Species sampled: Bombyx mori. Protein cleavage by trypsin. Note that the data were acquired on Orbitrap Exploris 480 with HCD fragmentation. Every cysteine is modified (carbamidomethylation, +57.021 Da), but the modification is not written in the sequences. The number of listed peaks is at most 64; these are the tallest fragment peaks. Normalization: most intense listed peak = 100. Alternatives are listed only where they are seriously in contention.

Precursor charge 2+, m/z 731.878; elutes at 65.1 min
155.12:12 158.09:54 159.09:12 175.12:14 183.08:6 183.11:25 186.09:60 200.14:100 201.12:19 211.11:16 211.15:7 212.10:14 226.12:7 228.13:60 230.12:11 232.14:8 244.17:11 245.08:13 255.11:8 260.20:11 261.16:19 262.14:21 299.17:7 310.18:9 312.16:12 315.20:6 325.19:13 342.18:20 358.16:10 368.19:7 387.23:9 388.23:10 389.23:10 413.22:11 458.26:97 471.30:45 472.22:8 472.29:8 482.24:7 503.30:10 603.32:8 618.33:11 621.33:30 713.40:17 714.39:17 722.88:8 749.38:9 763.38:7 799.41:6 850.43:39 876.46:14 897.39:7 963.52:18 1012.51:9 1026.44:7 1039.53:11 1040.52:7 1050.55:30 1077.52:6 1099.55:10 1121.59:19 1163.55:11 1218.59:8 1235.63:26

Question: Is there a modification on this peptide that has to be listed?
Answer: No modifications to list.

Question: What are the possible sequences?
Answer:
1) NLNASITQYPVDK (99%)

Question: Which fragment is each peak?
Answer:
- a2, 200.14
- y4, 458.26
- int NA, 186.09
- b2, 228.13
- int NA-CO, 158.09
- y7, 850.43
- y5, 621.33
- y9, 1050.55
- y11, 1235.63
- int SI-H2O, 183.11
- y2, 262.14
- b3, 342.18
- y10, 1121.59
- int SI, 201.12
- y8, 963.52
- b2-NH3, 211.11
- int TQ-H2O, 212.10
- int PVD, 312.16
- int TQ, 230.12
- b4, 413.22
- y6, 749.38
- precursor-H2O++, 722.88
- b5-H2O, 482.24
- int LNA, 299.17

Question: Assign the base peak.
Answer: m/z 200.14, ion a2, the first 2 residues (NL), charge 1+, minus CO.

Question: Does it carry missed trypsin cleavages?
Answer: None.